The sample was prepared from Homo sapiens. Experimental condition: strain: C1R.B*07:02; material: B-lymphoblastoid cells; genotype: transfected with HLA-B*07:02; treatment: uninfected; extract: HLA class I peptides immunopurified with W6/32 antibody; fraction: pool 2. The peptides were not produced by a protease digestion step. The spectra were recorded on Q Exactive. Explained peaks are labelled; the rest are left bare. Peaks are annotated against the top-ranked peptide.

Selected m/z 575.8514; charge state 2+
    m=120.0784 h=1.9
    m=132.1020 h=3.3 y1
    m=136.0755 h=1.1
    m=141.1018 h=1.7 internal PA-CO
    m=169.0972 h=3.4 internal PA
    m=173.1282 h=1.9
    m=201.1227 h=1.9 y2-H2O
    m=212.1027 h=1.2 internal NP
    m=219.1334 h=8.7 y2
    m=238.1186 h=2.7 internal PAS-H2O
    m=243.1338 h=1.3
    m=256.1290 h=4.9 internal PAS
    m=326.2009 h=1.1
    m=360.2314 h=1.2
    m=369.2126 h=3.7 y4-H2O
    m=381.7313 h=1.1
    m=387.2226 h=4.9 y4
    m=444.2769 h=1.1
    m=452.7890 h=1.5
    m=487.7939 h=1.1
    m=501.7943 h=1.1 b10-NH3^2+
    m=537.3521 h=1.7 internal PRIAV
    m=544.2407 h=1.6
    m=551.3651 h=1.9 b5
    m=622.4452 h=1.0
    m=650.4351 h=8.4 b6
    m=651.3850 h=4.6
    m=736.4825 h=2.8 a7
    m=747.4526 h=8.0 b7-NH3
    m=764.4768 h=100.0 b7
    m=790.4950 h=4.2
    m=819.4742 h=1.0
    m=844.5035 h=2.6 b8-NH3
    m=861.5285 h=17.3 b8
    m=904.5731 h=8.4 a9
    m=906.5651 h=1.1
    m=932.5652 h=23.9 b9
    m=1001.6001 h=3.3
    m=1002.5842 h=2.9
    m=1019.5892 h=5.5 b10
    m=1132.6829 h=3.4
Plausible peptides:
1. LPRIAVNPASL - 99%
Monoisotopic mass: 1149.6870 Da
Error: +1.1 ppm
Matched intensity: 86%
Order not shown by the fragments: L1-A5